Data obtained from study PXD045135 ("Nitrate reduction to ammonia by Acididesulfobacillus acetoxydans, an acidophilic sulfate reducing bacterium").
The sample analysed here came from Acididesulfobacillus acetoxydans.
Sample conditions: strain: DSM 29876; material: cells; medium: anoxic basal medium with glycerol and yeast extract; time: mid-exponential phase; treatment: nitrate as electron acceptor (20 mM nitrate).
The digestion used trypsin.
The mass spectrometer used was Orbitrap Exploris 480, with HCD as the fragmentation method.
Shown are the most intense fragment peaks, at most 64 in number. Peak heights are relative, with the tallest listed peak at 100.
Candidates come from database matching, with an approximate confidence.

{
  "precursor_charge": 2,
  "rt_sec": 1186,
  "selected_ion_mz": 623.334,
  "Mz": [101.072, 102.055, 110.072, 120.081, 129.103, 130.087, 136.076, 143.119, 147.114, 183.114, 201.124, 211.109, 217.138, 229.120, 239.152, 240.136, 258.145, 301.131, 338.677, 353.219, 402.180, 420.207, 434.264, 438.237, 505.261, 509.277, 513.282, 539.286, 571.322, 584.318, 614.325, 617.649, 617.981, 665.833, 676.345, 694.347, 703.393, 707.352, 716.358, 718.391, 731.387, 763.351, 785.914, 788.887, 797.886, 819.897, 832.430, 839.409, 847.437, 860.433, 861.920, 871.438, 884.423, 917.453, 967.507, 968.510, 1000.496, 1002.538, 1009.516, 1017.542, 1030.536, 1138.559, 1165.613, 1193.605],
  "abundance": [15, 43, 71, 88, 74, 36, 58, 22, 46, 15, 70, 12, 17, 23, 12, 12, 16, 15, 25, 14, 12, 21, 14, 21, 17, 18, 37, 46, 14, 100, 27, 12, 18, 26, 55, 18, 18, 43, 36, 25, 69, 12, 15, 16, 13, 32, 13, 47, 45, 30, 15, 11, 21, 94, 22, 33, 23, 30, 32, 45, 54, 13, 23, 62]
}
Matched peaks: 102.055: a1, 110.072: H immonium, 120.081: F immonium, 129.103: y1-H2O, 130.087: y1-NH3, 147.114: y1, 201.124: a2, 211.109: b2-H2O, 229.120: b2, 258.145: a3, 434.264: y4, 509.277: y9^2, 571.322: y5, 614.325: precursor-H2O^2, 718.391: y6, 847.437: y7, 1017.542: y9
Putative IDs:
1. EVGIEFHSLSK [99%]
Modifications: none | Chemical formula: C56H88N14O18 | Intensity explained: 33% | Bond coverage: 6 of 10 | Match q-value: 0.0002 | Neutral mass: 1244.653 Da | Residues whose order the peaks leave open: E1-V2, G3-I4, S8-S10
Probable second peptide in the scan: VRQEAFEGLYHTYQK (3+, m/z 623.65): 438.237: y3, 513.282: b4, 539.286: y4, 584.318: b5, 676.345: y5, 731.387: b6, 839.409: y6, 860.433: b7, 917.453: b8, 1009.516: y8, 1030.536: b9, 1138.559: y9, 1193.605: b10